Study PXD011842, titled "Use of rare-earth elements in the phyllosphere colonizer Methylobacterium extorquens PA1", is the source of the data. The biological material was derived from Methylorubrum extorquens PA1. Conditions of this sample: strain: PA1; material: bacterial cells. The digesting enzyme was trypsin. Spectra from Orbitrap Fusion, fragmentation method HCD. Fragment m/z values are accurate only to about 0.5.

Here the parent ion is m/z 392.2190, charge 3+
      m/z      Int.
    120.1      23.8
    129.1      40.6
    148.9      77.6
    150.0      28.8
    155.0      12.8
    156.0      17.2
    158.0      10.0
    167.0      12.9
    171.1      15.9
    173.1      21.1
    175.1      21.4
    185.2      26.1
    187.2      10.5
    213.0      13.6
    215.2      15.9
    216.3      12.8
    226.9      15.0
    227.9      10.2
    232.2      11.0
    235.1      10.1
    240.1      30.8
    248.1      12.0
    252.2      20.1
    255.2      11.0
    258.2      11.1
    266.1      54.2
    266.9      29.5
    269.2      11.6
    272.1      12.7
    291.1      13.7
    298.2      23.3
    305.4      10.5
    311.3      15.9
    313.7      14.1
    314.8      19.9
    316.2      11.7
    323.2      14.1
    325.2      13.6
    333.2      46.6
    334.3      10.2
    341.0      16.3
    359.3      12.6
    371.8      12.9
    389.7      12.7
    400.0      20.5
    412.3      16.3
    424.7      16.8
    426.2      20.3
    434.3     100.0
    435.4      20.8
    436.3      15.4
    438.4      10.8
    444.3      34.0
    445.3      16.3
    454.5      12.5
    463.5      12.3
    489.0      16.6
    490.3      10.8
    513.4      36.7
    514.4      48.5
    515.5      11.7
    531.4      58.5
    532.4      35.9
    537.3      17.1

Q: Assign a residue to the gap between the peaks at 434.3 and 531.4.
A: The gap equals 97.1 and corresponds to proline (P), which has a residue mass of 97.1.

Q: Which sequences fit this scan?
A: EKTLTAPTTGR
Certainty: confident
Competing matches: none

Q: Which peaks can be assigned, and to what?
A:
mz,ion
175.1,y1
232.2,y2
333.2,y3
434.3,y4
531.4,y5
266.1,y5^2
258.2,b2
359.3,b3
240.1,b2-18
435.4,y4 iso1

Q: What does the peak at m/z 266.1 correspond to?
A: The annotation at m/z 266.1 is y5^2, which stands for the last 5 residues (PTTGR), charge 2+.

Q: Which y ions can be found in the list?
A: y1, y2, y3, y4 and y5.